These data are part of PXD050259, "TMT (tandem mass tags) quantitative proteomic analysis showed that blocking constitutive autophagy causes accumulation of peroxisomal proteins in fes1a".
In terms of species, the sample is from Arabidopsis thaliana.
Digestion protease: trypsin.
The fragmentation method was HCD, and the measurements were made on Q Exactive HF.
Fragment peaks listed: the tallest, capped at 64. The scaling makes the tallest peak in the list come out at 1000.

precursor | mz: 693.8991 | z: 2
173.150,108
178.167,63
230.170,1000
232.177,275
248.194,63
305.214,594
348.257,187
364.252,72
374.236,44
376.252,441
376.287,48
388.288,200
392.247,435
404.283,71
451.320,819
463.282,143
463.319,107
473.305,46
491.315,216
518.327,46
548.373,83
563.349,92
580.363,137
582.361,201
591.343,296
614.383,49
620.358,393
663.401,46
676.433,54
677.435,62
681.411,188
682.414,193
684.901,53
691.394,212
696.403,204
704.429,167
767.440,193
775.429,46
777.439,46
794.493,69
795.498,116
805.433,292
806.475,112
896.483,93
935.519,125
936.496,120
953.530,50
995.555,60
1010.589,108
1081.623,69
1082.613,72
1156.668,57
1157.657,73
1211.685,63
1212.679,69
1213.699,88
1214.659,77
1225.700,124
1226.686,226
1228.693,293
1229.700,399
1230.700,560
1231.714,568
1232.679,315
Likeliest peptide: [TMTpro]-SVEANMK[TMTpro]
Probability correct: 0.99
Modified residues: a TMTpro tag on the N-terminus and a TMTpro tag on K7
Mass error: +0.2 ppm
Intensity explained: 34%
Backbone bonds with an ion: 6 of 6
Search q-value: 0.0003
Residues whose order the peaks leave open: none
Ions assigned: 305.214 [tag ion], 364.252 [a(1)], 392.247 [b(1)], 451.320 [y(1)], 463.319 [a(2)], 473.305 [b(2)-H2O], 491.315 [b(2)], 582.361 [y(2)], 620.358 [b(3)], 663.401 [a(4)], 684.901 [prec-H2O++], 691.394 [b(4)], 696.403 [y(3)], 767.440 [y(4)], 777.439 [a(5)], 805.433 [b(5)], 896.483 [y(5)], 995.555 [y(6)]
Probably mixed in: [TMTpro]-ASQLTEK[TMTpro] (2+, m/z 692.92): 463.282 [b(2)], 580.363 [y(2)], 591.343 [b(3)], 681.411 [y(3)], 704.429 [b(4)], 794.493 [y(4)]